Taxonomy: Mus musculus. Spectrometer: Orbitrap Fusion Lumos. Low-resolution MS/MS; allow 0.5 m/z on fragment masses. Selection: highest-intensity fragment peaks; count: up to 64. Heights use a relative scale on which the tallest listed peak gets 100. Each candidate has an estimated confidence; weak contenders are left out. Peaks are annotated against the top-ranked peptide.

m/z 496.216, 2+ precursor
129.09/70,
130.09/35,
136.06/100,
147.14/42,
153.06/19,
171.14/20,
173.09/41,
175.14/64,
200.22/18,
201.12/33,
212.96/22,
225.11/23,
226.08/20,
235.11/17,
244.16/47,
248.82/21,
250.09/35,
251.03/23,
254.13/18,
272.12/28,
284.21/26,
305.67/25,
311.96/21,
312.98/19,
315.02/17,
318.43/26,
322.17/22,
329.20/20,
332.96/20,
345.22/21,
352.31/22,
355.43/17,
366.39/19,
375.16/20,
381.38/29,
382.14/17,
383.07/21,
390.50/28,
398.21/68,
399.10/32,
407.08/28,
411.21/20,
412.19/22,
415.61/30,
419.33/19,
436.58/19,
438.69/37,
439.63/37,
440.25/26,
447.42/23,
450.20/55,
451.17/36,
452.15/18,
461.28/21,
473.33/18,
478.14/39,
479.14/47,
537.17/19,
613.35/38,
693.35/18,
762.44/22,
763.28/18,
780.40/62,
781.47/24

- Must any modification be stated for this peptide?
  Yes, the peptide carries phosphorylation on S6.

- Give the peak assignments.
  129.09	y1-H2O
147.14	y1
173.09	a2
201.12	b2
244.16	y2
315.02	b3
411.21	y3
439.63	y7++
447.42	precursor-H3PO4++
450.20	y4-H3PO4
693.35	y6-H3PO4
780.40	y7-H3PO4
781.47	y7-H3PO4 M+1

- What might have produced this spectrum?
  ISNEHS[Phospho]PK
Assignment confidence: 99%

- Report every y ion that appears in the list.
  y1, y2, y3 and y7.

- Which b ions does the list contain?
  b2 and b3.